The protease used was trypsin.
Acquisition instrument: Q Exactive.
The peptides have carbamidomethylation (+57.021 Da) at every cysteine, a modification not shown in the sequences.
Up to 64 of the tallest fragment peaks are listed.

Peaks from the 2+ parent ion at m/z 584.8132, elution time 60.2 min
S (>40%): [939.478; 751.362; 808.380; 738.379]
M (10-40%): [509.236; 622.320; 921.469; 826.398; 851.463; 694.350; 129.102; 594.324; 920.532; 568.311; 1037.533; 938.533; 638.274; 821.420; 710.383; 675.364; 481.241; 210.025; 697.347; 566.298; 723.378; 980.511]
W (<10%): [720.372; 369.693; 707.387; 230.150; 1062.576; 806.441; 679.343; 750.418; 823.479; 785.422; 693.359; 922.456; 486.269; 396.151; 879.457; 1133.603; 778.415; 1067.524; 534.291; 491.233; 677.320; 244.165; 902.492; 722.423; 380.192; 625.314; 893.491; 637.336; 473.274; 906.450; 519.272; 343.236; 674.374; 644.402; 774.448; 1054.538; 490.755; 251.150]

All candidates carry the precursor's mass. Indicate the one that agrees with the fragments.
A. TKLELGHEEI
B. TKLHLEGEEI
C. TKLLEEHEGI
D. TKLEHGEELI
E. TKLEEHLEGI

It is E, TKLEEHLEGI.

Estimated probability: 99%
Peak identities: 230.15 b2, 251.15 int(HL), 343.24 b3, 369.69 b6++, 380.19 int(EHL), 396.15 int(EEH), 490.76 b8++, 509.24 int(LEEH), 519.27 b9++, 534.29 y9++, 568.31 y5, 679.34 y6-H2O, 697.35 y6, 710.38 a6, 720.37 b6-H2O, 738.38 b6, 808.38 y7-H2O, 826.40 y7, 851.46 b7, 921.47 y8-H2O, 939.48 y8, 980.51 b8, 1037.53 b9